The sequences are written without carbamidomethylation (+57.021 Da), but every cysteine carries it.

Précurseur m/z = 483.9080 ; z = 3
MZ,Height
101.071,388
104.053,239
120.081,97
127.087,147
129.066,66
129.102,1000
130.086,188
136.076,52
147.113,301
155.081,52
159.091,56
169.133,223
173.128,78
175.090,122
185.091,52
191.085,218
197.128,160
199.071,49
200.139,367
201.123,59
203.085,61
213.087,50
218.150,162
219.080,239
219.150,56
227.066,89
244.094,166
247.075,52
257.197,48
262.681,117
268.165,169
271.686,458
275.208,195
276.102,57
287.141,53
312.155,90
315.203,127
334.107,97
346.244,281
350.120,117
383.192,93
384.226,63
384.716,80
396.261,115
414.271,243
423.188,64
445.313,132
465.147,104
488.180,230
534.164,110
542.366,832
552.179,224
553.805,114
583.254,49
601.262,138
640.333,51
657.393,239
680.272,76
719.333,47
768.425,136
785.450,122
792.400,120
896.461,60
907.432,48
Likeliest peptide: M[Oxidation]AMDSLQDPVAKK, 80%; MAM[Oxidation]DSLQDPVAKK, 15%
From protein: Soluble lytic murein transglycosylase SdpA (sdpA, A0A0H3C7P1); Organism: Caulobacter vibrioides
Matched peaks, assuming the first: imm(Q) (101.071), imm(M) (104.053), y1-H2O (129.102), y1-NH3 (130.086), y1 (147.113), b2-CH4SO (155.081), internal PV-CO (169.133), internal SL-CO (173.128), internal AM-CO (175.090), internal DP-CO (185.091), a2 (191.085), internal PV (197.128), internal AK (200.139), internal SL (201.123), internal AM (203.085), internal DP (213.087), b2 (219.080), internal QD (244.094), internal MD (247.075), y2-H2O (257.197), internal PVA (268.165), y5²⁺ (271.686), y2 (275.208), internal DPV (312.155), internal MDS (334.107), y3 (346.244), b3 (350.120), internal DPVA (383.192), y7-H2O²⁺ (384.226), y7-NH3²⁺ (384.716), internal PVAK (396.261), y4 (445.313), b4 (465.147), b5-CH4SO (488.180), b5-H2O (534.164), y5 (542.366), b5 (552.179), b6-CH4SO (601.262), y6 (657.393), y7-NH3 (768.425), y7 (785.450)

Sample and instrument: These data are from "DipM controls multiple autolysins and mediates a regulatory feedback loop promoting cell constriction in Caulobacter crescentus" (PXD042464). Derived from Caulobacter vibrioides. For digestion, trypsin was used. Mass spectrometer Q Exactive Plus, fragmentation HCD.